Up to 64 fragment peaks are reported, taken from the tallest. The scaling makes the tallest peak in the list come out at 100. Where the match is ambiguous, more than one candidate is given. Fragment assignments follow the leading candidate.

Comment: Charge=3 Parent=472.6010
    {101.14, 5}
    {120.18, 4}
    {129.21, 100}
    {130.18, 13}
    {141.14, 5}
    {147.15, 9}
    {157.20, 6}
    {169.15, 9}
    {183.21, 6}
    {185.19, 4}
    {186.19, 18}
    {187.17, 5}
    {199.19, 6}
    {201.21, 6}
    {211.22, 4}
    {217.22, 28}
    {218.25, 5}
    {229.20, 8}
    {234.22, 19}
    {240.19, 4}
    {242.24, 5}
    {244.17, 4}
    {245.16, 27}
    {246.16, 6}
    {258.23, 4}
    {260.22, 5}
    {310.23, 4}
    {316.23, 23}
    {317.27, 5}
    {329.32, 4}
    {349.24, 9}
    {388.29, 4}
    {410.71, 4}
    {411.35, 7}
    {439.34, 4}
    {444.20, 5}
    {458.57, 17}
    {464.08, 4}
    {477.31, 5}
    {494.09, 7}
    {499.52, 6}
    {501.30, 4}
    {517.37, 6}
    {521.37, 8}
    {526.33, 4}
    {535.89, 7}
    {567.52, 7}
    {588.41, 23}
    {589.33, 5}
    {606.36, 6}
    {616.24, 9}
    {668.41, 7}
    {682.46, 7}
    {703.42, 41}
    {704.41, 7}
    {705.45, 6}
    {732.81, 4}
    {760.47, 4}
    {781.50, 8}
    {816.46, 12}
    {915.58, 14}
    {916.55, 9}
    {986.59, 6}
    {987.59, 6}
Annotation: y1-H2O 129.21 | y2-NH3 217.22 | y5-H2O 588.41 | y2 234.22 | b2 186.19 | y8++ 458.57 | y8 915.58 | b2-NH3 169.15 | y3 349.24 | y1 147.15 | y8 isotope 916.55 | y11++ 616.24 | y10++ 567.52 | y5 606.36 | y9 986.59 | y4 477.31 | b5 501.30 | imm. F 120.18
Likeliest peptide: GKPFAPLVEKN[+0.9840]SK (confident, 99%)
Monoisotopic mass: 1414.7820 Da; Matched intensity: 47%; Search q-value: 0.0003

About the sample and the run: Source organism: Salmonella phage SPN3US. Conditions of this sample: material: cells; medium: M9CA medium with glucose. The digesting enzyme was trypsin. Measured on Orbitrap Fusion Lumos. MS2 resolution: low (0.5 m/z tolerance).